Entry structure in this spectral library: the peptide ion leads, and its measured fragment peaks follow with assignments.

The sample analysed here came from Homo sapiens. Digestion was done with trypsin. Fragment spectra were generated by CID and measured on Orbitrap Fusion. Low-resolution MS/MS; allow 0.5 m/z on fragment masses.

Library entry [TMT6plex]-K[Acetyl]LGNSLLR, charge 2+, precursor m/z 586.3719
- 175.06 (8%) (y1)
- 230.21 (12%)
- 247.17 (6%)
- 248.18 (9%)
- 338.26 (10%)
- 372.10 (11%) (a1)
- 376.12 (11%)
- 377.15 (16%)
- 386.18 (8%)
- 400.23 (32%) (b1)
- 461.18 (8%)
- 465.19 (17%)
- 466.31 (51%)
- 467.14 (15%)
- 470.95 (7%)
- 477.43 (7%)
- 485.18 (9%)
- 491.26 (7%)
- 494.46 (66%)
- 513.14 (15%) (b2)
- 516.68 (9%)
- 532.65 (63%)
- 540.50 (10%)
- 541.24 (8%)
- 542.10 (19%)
- 550.61 (12%)
- 553.19 (12%) (b3-NH3)
- 554.28 (11%)
- 556.36 (27%)
- 559.18 (8%)
- 561.70 (7%)
- 563.41 (7%)
- 565.02 (57%)
- 566.98 (6%)
- 568.35 (91%)
- 570.28 (22%) (b3)
- 571.05 (7%)
- 571.73 (11%)
- 573.49 (18%)
- 574.23 (12%)
- 574.91 (11%)
- 577.47 (100%) (precursor-H2O^2+)
- 580.25 (11%)
- 658.64 (13%)
- 659.32 (22%) (y6)
- 684.17 (11%)
- 690.39 (8%)
- 706.43 (7%)
- 742.33 (7%)
- 753.27 (6%) (b5-H2O)
- 771.38 (18%) (b5)
- 772.31 (36%) (y7)
- 789.46 (10%)
- 835.35 (11%)
- 860.45 (16%)
- 884.44 (40%) (b6)
- 942.52 (12%)
- 969.64 (10%)
- 997.69 (42%) (b7)
- 1013.61 (19%)
- 1014.51 (28%)
- 1015.47 (15%)
- 1016.55 (24%)
- 1017.64 (17%)
Confidence in the match: confident

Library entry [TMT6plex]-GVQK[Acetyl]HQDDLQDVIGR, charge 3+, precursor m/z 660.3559
- 230.17 (3%)
- 248.23 (3%)
- 345.17 (3%) (y3)
- 376.17 (4%)
- 397.17 (7%)
- 411.24 (6%)
- 419.77 (5%)
- 444.15 (6%) (y4)
- 475.12 (8%) (b6^2+)
- 475.89 (4%)
- 514.27 (4%) (b3)
- 530.40 (3%)
- 531.37 (4%)
- 532.56 (5%)
- 533.29 (4%)
- 535.20 (22%)
- 540.13 (3%)
- 544.23 (4%)
- 545.14 (5%)
- 546.17 (3%)
- 551.72 (4%)
- 552.64 (9%)
- 559.40 (4%)
- 562.44 (3%)
- 570.19 (3%)
- 570.95 (3%)
- 580.48 (3%)
- 588.77 (3%)
- 590.28 (16%) (b8^2+)
- 594.45 (3%)
- 606.82 (3%)
- 614.09 (5%)
- 616.10 (7%)
- 624.22 (4%)
- 627.17 (9%)
- 628.34 (27%)
- 629.31 (3%)
- 630.27 (8%)
- 631.28 (3%)
- 633.15 (10%)
- 636.10 (3%)
- 639.15 (100%) (y11-H2O^2+)
- 642.27 (49%)
- 643.63 (13%)
- 644.72 (3%)
- 645.67 (10%)
- 646.73 (8%)
- 647.94 (6%)
- 648.81 (10%) (y11^2+)
- 649.50 (3%)
- 650.24 (4%)
- 651.42 (13%)
- 654.55 (5%)
- 684.22 (7%) (b4)
- 687.34 (4%) (y6)
- 710.94 (4%) (b10^2+)
- 759.82 (3%)
- 768.43 (12%) (b11^2+)
- 800.39 (5%) (y7)
- 817.93 (5%) (b12^2+)
- 821.49 (4%) (b5)
- 915.44 (4%) (y8)
- 1030.47 (6%) (y9)
- 1158.53 (3%) (y10)
Confidence in the match: confident